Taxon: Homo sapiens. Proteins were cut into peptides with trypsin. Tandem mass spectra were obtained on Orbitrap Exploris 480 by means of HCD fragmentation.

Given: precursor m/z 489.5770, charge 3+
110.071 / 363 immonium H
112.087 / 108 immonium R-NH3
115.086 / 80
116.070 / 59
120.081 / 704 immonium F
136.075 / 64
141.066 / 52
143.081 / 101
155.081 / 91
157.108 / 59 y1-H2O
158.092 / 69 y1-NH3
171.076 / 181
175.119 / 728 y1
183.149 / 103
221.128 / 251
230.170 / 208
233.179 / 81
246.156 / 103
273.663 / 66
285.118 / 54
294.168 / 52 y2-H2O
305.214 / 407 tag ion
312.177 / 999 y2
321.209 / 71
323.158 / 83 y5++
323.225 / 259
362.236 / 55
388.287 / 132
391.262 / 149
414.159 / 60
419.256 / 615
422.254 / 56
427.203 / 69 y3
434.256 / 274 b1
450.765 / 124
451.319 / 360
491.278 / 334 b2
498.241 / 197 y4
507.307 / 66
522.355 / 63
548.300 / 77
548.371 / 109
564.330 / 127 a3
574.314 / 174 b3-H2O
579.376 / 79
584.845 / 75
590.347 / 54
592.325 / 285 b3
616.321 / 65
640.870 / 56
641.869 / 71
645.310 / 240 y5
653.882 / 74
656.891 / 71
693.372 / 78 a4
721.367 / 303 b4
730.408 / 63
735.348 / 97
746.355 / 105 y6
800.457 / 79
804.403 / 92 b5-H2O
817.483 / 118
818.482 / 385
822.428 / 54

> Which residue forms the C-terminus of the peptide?
Arginine, symbol R.

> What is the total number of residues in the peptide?
10 residues long.

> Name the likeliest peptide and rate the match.
(+304.21)-EGTETFADHR, high, 99%